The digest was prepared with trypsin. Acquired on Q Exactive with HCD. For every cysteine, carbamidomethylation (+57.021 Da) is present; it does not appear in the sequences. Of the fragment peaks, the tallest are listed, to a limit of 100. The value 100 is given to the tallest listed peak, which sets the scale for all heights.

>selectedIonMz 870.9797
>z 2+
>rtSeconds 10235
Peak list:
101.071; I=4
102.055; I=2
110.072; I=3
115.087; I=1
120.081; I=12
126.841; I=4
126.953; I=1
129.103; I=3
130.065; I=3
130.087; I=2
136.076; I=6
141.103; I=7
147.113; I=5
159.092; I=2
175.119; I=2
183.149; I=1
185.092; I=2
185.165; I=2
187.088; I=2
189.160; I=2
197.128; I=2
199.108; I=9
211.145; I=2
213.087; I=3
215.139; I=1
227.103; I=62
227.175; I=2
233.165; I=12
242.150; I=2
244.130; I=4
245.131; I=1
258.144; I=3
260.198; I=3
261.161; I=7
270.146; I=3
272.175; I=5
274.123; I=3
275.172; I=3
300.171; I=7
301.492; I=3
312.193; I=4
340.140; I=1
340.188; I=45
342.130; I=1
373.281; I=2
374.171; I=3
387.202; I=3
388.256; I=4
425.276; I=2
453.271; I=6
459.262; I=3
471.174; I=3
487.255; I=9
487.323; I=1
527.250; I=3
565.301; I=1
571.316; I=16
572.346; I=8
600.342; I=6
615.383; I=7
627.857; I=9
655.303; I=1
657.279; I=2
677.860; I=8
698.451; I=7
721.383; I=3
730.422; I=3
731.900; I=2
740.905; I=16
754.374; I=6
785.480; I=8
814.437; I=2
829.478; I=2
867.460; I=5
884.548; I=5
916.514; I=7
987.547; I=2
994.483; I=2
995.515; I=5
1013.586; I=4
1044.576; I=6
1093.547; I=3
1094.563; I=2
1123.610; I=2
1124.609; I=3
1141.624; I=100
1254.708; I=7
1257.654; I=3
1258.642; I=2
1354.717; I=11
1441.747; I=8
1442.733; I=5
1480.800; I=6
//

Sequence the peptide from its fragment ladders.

The precursor at m/z 870.9797 with charge 2+ has a neutral mass of 1739.945 Da.

y series (read from the C-terminus; start 19.018, water plus a proton):
y1 147.113: +128.095 = K
y2 275.172: +128.059 = Q
y3 388.256: +113.084 = L/I
y4 487.323: +99.067 = V
y5 615.383: +128.060 = Q
y7 829.478: +214.095 = a gap that could be D + V
y8 916.514: +87.036 = S
y9 987.547: +71.033 = A
y10 1044.576: +57.029 = G
y11 1141.624: +97.048 = P
y12 1254.708: +113.084 = L/I
y14 1480.800: +226.092 = a gap that could be E + P
How far from the last y ion to MH+? 260.15 = a gap that could be F + L/I

b ladder (N-terminus first), start = proton (1.007):
b2 261.161: +260.154 = a gap that could be F + L/I
b4 487.255: +226.094 = a gap that could be E + P
b5 600.342: +113.087 = L/I

Result: <260.154><226.094>LPGAS<214.095>QVLQK, incomplete where a mass is shown. Read L as L or I.

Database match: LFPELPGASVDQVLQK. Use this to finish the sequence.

The gap of 260.154 is LF, calculated 260.152.
The gap of 226.094 is PE, calculated 226.095.
The gap of 214.095 is VD, calculated 214.095.
Whole peptide: calculated 1739.946 Da, measured 1739.945.

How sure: 99%
Explained peaks: 147.113 -> y1; 275.172 -> y2; 388.256 -> y3; 487.323 -> y4; 615.383 -> y5; 829.478 -> y7; 916.514 -> y8; 987.547 -> y9; 1044.576 -> y10; 1141.624 -> y11; 571.316 -> y11++; 1254.708 -> y12; 627.857 -> y12++; 1480.800 -> y14; 740.905 -> y14++; 814.437 -> y15++; 261.161 -> b2; 487.255 -> b4; 600.342 -> b5; 129.103 -> y1-H2O; 130.087 -> y1-NH3; 258.144 -> y2-NH3; 1123.610 -> y11-H2O; 731.900 -> y14-H2O++; 233.165 -> a2; 459.262 -> a4; 572.346 -> a5; 183.149 -> LP-CO internal; 199.108 -> PE-CO internal; 211.145 -> LP internal; 227.103 -> PE internal; 242.150 -> LQ internal; 245.131 -> FP internal; 340.188 -> PEL internal; 374.171 -> FPE internal; 527.250 -> PGASVD internal; 565.301 -> PELPGA internal; 101.071 -> immonium Q; 102.055 -> immonium E; 120.081 -> immonium F